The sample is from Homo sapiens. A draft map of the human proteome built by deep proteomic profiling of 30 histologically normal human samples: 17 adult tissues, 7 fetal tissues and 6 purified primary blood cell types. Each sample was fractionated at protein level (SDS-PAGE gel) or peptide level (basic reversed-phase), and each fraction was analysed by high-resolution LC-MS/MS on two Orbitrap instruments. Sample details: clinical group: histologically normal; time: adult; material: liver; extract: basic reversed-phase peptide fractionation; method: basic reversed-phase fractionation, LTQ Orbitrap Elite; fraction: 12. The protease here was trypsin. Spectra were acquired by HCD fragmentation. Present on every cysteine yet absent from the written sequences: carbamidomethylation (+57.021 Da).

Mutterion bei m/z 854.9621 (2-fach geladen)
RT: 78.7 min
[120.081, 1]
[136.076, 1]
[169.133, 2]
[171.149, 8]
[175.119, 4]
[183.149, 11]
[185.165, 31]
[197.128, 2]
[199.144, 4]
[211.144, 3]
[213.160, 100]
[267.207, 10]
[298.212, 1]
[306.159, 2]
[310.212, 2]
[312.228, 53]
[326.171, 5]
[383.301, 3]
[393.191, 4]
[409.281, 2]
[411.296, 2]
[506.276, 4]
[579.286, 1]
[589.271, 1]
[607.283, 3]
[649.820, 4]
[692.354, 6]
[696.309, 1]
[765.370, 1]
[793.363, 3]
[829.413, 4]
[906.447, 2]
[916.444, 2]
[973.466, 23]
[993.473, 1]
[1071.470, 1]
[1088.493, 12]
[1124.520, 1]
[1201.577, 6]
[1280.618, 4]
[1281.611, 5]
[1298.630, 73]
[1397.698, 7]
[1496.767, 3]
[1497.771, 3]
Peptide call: VLVVPIDGSHWLSMR (confident)
Calculated monoisotopic mass: 1707.9130 Da
Share of listed intensity explained: 94%
From protein: UDP-glucuronosyltransferase 1A3 (UGT1A3, P35503)
Residues the ladder does not order: V1-L2
Identified fragments: 213.160 b(2), 1298.630 y(11), 312.228 b(3), 185.165 a(2), 973.466 y(8), 1088.493 y(9), 183.149 int(PI-CO), 171.149 int(VV-CO), 1397.698 y(12), 692.354 y(5), 1201.577 y(10), 326.171 int(PID), 1281.611 y(11)-NH3, 393.191 y(3), 175.119 y(1), 829.413 y(6), 506.276 y(4), 649.820 y(11)^2, 199.144 int(VV), 1280.618 y(11)-H2O, 383.301 a(4), 607.283 int(PIDGSH), 211.144 int(PI), 1497.771 y(13) 13C, 1496.767 y(13), 916.444 y(7), 197.128 int(VP), 409.281 int(LVVP), 411.296 b(4), 306.159 y(2), 310.212 int(VPI), 169.133 int(VP-CO), 1071.470 y(9)-NH3